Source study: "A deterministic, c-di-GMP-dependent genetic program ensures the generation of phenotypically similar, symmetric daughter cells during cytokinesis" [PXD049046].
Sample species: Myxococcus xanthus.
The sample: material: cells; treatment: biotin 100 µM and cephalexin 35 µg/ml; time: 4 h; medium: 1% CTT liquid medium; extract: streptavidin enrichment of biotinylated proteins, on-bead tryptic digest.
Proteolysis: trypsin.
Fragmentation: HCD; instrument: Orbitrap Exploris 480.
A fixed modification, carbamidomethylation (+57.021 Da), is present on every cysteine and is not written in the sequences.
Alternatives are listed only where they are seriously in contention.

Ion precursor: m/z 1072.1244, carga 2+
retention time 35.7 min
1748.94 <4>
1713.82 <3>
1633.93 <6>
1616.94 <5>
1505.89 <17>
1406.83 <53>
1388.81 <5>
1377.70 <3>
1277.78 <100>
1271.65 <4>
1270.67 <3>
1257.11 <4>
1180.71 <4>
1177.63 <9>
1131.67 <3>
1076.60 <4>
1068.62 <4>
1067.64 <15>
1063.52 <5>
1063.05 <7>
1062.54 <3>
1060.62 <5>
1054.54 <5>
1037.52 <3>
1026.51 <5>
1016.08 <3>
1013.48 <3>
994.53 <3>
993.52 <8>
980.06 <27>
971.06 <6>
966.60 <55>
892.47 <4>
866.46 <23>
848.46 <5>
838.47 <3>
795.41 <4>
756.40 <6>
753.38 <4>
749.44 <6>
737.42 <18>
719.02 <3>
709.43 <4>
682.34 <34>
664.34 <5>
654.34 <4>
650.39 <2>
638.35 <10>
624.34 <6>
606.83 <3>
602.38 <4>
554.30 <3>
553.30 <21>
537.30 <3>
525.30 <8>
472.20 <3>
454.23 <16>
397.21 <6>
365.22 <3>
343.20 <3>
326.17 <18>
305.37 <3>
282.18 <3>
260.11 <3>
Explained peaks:
- 602.38: y6
- 966.60: y10
- 1067.64: y11
- 1180.71: y12
- 1277.78: y13
- 1406.83: y14
- 1505.89: y15
- 1633.93: y16
- 980.06: y19^2
- 282.18: b3
- 638.35: b6
- 737.42: b7
- 866.46: b8
- 1076.60: b10
- 1177.63: b11
- 1388.81: y14-H2O
- 1616.94: y16-NH3
- 971.06: y19-H2O^2
- 848.46: b8-H2O
- 709.43: a7
- 838.47: a8
- 326.17: internal PLD
- 343.20: internal AVTA
- 365.22: internal PPAV
- 397.21: internal APLD
- 454.23: internal PLDQ
- 553.30: internal PLDQV
- 682.34: internal PLDQVE
Best hit: IAPLDQVEPLTPPAVTALVAK
Match confidence: 98%
Also possible: -
Chemical formula: C99H167N23O29; Precursor mass error: +2.0 ppm; Intensity explained: 77%; Bonds covered: 10 of 20; Precursor neutral mass: 2142.234 Da; Order taken from the database: I1-A2, L4-D5, P12-V15, T16-K21